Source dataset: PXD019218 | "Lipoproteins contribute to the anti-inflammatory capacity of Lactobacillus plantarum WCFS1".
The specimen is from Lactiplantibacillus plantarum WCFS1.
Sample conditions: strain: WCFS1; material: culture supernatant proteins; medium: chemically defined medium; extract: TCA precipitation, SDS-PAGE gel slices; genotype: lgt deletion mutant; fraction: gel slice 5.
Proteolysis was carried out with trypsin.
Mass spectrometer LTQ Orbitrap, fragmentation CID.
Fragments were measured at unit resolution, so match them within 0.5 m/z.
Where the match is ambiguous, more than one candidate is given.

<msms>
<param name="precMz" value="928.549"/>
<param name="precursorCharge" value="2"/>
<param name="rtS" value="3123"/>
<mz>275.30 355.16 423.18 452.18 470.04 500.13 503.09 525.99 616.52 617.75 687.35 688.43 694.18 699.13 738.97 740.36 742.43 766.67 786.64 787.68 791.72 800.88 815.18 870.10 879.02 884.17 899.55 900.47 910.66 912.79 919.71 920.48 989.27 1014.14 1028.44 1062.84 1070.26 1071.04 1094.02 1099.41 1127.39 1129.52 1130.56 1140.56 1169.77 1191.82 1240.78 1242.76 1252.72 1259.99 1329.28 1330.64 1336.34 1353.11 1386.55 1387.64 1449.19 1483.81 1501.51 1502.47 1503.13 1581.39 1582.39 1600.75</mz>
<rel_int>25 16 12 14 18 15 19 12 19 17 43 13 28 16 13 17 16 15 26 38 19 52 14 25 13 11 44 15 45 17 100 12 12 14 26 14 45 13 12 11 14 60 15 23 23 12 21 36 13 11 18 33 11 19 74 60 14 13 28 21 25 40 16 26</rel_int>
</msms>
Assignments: 275.30 = y2, 355.16 = b4, 452.18 = b5-H2O, 470.04 = b5, 503.09 = y4, 616.52 = y5, 687.35 = y6, 688.43 = y6 iso1, 786.64 = y7, 800.88 = y15++, 879.02 = y17++, 899.55 = y8, 900.47 = y8 iso1, 919.71 = precursor-H2O++, 1028.44 = y9, 1070.26 = b11, 1129.52 = y10, 1130.56 = y10 iso1, 1242.76 = y11, 1386.55 = y13, 1387.64 = y13 iso1, 1483.81 = y14-H2O, 1501.51 = y14, 1502.47 = y14 iso1, 1600.75 = y15
Candidate peptides:
- VGVVDGSLTELVAILDKK [0.99]
Monoisotopic mass: 1855.0666 Da; Share of listed intensity explained: 54%; Bonds covered: 13 of 17; From protein: Glyceraldehyde-3-phosphate dehydrogenase (gapB, F9UM10); Location: 240-257; Observed mass: 1855.083 Da; Residues whose order the peaks leave open: G2-V3, G6-S7, L15-D16